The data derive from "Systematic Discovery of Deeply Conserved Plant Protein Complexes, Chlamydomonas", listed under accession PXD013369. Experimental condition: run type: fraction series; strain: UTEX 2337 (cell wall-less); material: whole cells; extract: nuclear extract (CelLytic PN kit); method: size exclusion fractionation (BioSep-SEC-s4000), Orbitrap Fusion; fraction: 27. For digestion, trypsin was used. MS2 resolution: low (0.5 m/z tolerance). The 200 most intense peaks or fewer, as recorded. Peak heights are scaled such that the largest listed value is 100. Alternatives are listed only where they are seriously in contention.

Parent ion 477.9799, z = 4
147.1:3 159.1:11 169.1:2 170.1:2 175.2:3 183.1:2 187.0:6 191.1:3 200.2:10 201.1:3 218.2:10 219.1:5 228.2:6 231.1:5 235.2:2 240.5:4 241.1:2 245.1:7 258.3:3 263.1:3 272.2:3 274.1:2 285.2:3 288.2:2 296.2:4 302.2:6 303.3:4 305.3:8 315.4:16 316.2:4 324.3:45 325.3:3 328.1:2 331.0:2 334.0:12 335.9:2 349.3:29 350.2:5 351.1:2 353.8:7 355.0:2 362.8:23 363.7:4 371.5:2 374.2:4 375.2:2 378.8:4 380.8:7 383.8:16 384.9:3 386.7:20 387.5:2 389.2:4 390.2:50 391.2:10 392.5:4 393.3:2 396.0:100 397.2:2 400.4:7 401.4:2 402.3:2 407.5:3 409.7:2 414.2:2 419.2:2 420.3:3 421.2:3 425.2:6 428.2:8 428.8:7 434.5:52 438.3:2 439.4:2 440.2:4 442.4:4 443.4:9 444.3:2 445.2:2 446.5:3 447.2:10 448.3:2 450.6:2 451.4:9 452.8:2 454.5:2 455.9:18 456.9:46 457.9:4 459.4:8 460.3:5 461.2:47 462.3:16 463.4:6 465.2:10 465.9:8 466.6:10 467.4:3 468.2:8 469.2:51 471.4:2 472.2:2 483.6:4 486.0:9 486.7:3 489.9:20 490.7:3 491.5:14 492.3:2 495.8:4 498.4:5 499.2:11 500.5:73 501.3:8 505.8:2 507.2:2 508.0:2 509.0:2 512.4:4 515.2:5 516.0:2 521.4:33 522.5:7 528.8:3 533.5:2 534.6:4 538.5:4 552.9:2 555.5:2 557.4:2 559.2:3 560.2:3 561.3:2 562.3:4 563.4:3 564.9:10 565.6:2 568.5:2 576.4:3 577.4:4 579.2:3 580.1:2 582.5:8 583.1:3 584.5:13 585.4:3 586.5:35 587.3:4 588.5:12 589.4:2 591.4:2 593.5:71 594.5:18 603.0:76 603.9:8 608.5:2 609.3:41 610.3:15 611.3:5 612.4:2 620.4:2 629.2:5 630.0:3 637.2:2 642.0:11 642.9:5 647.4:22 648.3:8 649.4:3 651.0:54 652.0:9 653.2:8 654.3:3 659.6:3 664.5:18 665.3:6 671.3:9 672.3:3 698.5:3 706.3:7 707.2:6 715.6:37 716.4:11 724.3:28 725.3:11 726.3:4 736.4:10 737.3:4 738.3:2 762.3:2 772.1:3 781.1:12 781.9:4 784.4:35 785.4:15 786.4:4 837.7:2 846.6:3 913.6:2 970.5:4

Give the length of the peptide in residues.
The peptide has 16 residues.

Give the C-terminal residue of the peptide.
K (lysine).

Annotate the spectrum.
218.2 = y2 +AK, 349.3 = y3 +M, 609.3 = y5 +EM, 724.3 = y6 +D, 455.9 = y7^2 +W, 499.2 = y8^2 +S, 285.2 = b2 +KR, 456.9 = b8^2, 500.5 = b9^2 +S, 593.5 = b10^2 +W, 396.0 = b10^3, 651.0 = b11^2 +D, 434.5 = b11^3, 715.6 = b12^2 +E, 781.1 = b13^2 +M, 564.9 = b14^3 +M, 200.2 = y2-H2O, 491.5 = b9-H2O^2, 642.0 = b11-H2O^2, 362.8 = y6^2 or b6-H2O^2, 584.5 = y10^2 or b10-H2O^2, 588.5 = b15^3 or y15-H2O^3, 159.1 = imm W, 350.2 = y3+i, 610.3 = y5+i, 725.3 = y6+i

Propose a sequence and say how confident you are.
{"KRAEEQGLSWDEMMAK": "confident"}

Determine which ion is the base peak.
The peak at m/z 396.0 belongs to b10^3, i.e. the first 10 residues (KRAEEQGLSW), charge 3+.

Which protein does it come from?
Uncharacterized protein (CHLRE_12g486050v5, A0A2K3D2E9), residues 82 to 97.

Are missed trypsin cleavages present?
The sequence shows 2: after K1 and R2.